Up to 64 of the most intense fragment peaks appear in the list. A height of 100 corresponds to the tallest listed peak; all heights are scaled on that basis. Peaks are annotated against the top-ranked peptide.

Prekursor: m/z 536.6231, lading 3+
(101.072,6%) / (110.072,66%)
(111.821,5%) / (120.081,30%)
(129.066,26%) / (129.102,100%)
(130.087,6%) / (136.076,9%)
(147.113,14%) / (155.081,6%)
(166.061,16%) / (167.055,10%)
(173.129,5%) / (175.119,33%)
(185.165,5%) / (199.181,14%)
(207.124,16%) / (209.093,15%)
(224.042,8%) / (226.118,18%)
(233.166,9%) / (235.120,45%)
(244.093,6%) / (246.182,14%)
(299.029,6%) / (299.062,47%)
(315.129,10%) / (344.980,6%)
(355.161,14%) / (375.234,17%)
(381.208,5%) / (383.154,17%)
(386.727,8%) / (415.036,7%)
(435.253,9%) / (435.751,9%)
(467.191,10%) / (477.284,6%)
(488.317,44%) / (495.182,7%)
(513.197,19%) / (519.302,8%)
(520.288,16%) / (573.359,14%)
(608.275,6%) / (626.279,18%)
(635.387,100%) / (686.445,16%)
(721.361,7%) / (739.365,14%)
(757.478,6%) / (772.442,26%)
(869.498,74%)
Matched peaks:
- y1 +R, 175.119
- y3 +TV, 375.234
- y4 +I, 488.317
- y5 +F, 635.387
- y6 +H, 772.442
- y6²⁺, 386.727
- y7 +P, 869.498
- y7²⁺, 435.253
- b5, 513.197
- b6 +L, 626.279
- b7 +L, 739.365
- b2-H2O, 226.118
- b5-H2O, 495.182
- b6-H2O, 608.275
- int(PH-CO), 207.124
- int(PH), 235.120
- int(N(-nh3)GDL), 383.154
- imm. H, 110.072
- imm. F, 120.081
- y7²⁺ 13C, 435.751
Proposed sequence: DKN(-nh3)GDLLPHFITVR
Estimated probability: 70%
Observed mass: 1606.847 Da

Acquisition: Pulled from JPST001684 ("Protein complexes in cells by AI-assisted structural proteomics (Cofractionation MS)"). The biological source of the sample is Bacillus subtilis subsp. subtilis str. 168. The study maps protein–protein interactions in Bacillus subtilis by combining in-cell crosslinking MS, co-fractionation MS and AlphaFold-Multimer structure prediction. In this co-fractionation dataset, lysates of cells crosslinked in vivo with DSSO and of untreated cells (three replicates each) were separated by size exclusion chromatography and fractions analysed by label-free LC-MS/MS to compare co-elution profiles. Recorded for this sample: strain: 168. Protease used: trypsin. Which instrument? Q Exactive.